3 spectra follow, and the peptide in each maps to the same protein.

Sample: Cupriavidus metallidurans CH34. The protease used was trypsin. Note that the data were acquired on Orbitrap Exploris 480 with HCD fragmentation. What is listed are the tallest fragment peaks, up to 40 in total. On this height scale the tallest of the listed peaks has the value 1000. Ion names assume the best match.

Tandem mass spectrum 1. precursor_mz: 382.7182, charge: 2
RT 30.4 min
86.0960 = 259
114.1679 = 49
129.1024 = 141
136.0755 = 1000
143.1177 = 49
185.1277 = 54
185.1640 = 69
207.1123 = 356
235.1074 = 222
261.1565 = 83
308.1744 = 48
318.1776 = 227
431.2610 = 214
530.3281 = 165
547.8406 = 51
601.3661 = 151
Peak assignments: 136.0755 = imm(Y), 207.1123 = a2, 86.0960 = imm(L/I), 318.1776 = y4, 235.1074 = b2, 431.2610 = y5, 530.3281 = y6, 601.3661 = y7, 129.1024 = y1-H2O, 261.1565 = y3
Proposed peptide: YAVLGGGK
Confidence in the match: near certain, 99%

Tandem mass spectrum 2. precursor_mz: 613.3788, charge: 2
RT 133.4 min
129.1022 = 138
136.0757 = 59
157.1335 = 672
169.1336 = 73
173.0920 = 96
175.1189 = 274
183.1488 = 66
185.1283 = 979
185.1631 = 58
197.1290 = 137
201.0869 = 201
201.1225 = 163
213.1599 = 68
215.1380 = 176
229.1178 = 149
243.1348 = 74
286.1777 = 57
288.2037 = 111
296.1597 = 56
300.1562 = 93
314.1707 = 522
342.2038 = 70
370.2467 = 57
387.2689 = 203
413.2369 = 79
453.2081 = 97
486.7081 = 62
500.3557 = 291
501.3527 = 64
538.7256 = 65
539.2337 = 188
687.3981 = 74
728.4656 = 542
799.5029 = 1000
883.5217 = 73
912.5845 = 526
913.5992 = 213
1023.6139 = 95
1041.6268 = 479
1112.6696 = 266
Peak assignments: 799.5029 = y7, 185.1283 = b2, 157.1335 = a2, 728.4656 = y6, 912.5845 = y8, 314.1707 = b3, 1041.6268 = y9, 500.3557 = y4, 175.1189 = y1, 1112.6696 = y10, 387.2689 = y3, 201.0869 = int(AE), 215.1380 = int(EL-CO), 201.1225 = int(DL-CO), 229.1178 = int(DL), 288.2037 = y2, 173.0920 = int(AE-CO), 1023.6139 = y9-H2O, 300.1562 = int(LAD), 413.2369 = int(LADL), 243.1348 = int(EL), 342.2038 = int(DLI), 213.1599 = int(IV), 185.1631 = int(IV-CO), 370.2467 = y3-NH3, 286.1777 = a3, 296.1597 = b3-H2O
Proposed peptide: LAELADLIVLR
Confidence in the match: near certain, 99%

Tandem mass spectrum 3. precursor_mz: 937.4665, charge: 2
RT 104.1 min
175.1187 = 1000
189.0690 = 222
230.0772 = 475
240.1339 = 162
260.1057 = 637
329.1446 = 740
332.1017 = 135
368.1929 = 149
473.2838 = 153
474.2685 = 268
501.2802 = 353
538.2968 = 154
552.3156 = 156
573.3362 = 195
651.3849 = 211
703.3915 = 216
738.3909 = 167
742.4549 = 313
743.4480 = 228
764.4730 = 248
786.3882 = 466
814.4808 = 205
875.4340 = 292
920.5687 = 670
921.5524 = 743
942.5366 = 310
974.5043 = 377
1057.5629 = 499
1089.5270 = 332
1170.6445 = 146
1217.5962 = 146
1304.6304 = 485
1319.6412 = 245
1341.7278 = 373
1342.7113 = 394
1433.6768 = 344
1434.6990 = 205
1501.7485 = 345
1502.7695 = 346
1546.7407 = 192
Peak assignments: 175.1187 = y1, 260.1057 = b3, 1057.5629 = y10, 1341.7278 = y13, 1501.7485 = y14, 942.5366 = y9, 474.2685 = y4, 743.4480 = y7, 189.0690 = b2, 814.4808 = y8, 573.3362 = y5, 1170.6445 = y11, 332.1017 = int(C[Carbamidomethyl]GN)
Proposed peptide: MGALC[Carbamidomethyl]GNIDQAGLVALDR
Confidence in the match: near certain, 99%

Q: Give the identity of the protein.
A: Geranyltranstransferase (ispA, Q1LK33).

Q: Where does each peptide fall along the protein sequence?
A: YAVLGGGK (39-46), MGALCGNIDQAGLVALDR (191-208), LAELADLIVLR (282-292).

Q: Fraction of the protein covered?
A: Sequence coverage is 13% (37 of 294 residues).